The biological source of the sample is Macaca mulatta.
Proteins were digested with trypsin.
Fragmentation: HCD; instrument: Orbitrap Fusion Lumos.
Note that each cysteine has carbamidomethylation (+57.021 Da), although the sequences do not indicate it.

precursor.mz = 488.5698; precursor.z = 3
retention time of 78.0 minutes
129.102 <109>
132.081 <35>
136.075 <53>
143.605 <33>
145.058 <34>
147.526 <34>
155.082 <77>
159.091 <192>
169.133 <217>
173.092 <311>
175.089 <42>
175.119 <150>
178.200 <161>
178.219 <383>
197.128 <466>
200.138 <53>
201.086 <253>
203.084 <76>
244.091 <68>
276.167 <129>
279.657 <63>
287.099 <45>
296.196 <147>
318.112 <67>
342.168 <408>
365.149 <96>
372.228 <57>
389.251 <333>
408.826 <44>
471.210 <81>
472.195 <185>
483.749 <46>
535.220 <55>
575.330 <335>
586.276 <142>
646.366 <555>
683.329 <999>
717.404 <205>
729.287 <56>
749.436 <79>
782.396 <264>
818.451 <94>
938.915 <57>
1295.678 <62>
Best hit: AEMADQTAAWLTR
P(correct): 0.99
Precursor mass error: +0.1 ppm; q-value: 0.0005; Precursor neutral mass: 1462.688 Da; Residues whose order the peaks leave open: A1-E2, M3-Q6
Labelled peaks:
m/z 159.091: imm(W)
m/z 173.092: a2
m/z 175.119: y1
m/z 201.086: b2
m/z 276.167: y2
m/z 279.657: y4-NH3²⁺
m/z 318.112: internal-MAD
m/z 372.228: y3-NH3
m/z 389.251: y3
m/z 575.330: y4
m/z 646.366: y5
m/z 717.404: y6
m/z 729.287: b7-H2O
m/z 818.451: y7